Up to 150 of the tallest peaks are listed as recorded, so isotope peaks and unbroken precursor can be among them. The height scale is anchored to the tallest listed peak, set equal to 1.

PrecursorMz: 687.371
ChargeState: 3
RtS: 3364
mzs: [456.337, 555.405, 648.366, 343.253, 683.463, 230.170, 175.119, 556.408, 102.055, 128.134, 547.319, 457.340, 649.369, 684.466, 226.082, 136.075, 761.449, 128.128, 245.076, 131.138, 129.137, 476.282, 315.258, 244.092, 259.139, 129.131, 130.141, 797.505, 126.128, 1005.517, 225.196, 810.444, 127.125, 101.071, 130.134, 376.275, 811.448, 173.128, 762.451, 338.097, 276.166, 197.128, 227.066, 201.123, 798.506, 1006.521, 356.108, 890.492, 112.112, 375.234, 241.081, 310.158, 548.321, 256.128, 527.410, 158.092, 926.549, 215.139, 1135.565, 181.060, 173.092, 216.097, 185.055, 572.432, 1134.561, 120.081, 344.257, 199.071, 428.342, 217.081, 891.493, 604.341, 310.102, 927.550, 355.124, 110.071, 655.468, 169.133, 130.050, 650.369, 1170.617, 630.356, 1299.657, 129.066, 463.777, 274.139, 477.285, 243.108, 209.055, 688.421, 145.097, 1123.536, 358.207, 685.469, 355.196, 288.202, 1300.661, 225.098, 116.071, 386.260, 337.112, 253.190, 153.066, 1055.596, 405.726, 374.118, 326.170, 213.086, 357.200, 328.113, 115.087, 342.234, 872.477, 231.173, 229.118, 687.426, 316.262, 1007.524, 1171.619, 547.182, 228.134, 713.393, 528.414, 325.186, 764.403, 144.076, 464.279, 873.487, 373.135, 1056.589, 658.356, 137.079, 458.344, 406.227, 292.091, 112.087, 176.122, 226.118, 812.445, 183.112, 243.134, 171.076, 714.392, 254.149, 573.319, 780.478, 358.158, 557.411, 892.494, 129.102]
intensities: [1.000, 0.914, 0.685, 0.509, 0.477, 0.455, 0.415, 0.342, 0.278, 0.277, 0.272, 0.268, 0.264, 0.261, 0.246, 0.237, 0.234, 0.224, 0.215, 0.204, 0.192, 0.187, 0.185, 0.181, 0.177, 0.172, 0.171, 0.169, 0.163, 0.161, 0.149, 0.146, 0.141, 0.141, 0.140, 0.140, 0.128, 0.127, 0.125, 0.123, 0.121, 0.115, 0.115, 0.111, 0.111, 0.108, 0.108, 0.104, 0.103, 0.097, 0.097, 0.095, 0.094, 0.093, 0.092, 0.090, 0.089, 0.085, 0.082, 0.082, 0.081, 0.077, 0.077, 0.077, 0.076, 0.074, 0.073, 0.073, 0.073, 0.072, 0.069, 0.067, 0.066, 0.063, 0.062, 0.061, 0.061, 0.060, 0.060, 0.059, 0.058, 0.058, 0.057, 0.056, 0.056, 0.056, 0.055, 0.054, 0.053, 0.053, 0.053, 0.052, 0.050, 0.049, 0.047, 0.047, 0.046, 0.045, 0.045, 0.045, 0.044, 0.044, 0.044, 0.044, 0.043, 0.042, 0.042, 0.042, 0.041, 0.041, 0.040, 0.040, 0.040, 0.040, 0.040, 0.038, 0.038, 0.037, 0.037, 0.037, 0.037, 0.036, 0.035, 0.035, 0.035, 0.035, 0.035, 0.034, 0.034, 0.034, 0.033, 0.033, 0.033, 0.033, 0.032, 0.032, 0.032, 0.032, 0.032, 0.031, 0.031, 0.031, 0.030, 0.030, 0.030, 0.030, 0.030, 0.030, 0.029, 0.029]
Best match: (tmt)-ILVQNEEDEITATVTR
Reliability: 0.99
Mods: a TMT 6/10/11-plex tag on the N-terminus; Chemical formula: C85[13C]4H151N22[15N]O32; Calculated mass: 2059.1000 Da; Matched intensity: 79%; Bond coverage: 15 of 15; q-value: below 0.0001; From protein: Dedicator of cytokinesis protein 10 (Dock10, Q8BZN6); Position in protein: 912-927; Order not fixed by the main ion series: none
Annotation: 175.12 y1 | 276.17 y2 | 375.23 y3 | 476.28 y4 | 547.32 y5 | 648.37 y6 | 761.45 y7 | 890.49 y8 | 1005.52 y9 | 1134.56 y10 | 343.25 b1 | 456.34 b2 | 555.41 b3 | 683.46 b4 | 797.51 b5 | 926.55 b6 | 1055.60 b7 | 1170.62 b8 | 1299.66 b9 | 158.09 y1-NH3 | 259.14 y2-NH3 | 358.21 y3-NH3 | 630.36 y6-H2O | 872.48 y8-H2O | 780.48 b5-NH3 | 315.26 a1 | 428.34 a2 | 527.41 a3 | 655.47 a4 | 145.10 int(TA-CO) | 173.09 int(TA) | 173.13 int(TV-CO) | 183.11 int(TV-H2O) | 197.13 int(IT-H2O) | 201.12 int(TV) | 215.14 int(IT) | 216.10 int(NE-CO) | 217.08 int(ED-CO) | 226.08 int(NE-H2O) | 227.07 int(ED-H2O) | 228.13 int(VQ) | 243.11 int(QN) | 243.13 int(EI) | 244.09 int(NE) | 245.08 int(ED) | 256.13 int(TAT-H2O) | 274.14 int(TAT) | 355.12 int(NEE-H2O) | 356.11 int(EED-H2O) | 358.16 int(DEI) | 373.14 int(NEE) | 374.12 int(EED) | 101.07 imm(Q) | 102.06 imm(E) | 112.09 imm(R-NH3) | 230.17 tag ion | 126.13 reporter ion | 127.13 reporter ion | 128.13 reporter ion | 128.13 reporter ion | 129.13 reporter ion | 129.14 reporter ion | 130.13 reporter ion | 130.14 reporter ion | 131.14 reporter ion | 176.12 y1 iso1 | 231.17 tag ion iso1 | 316.26 a1 iso1 | 344.26 b1 iso1 | 457.34 b2 iso1 | 458.34 b2 iso2 | 477.29 y4 iso1 | 528.41 a3 iso1 | 548.32 y5 iso1 | 556.41 b3 iso1 | 557.41 b3 iso2 | 649.37 y6 iso1 | 650.37 y6 iso2 | 684.47 b4 iso1 | 685.47 b4 iso2 | 762.45 y7 iso1 | 798.51 b5 iso1 | 873.49 y8-H2O iso1 | 891.49 y8 iso1 | 892.49 y8 iso2 | 927.55 b6 iso1 | 1006.52 y9 iso1 | 1007.52 y9 iso2 | 1135.57 y10 iso1 | 1171.62 b8 iso1 | 1300.66 b9 iso1

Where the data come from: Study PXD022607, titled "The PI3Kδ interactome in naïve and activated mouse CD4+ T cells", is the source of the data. Sample origin: Mus musculus. Sample conditions: material: CD4+ T cell blasts; extract: streptavidin affinity purification; mixed: p110δ-AviTag vs control pull-down, unstimulated vs TCR-stimulated. The protease here was trypsin. Recorded with HCD fragmentation (instrument: Q Exactive Plus).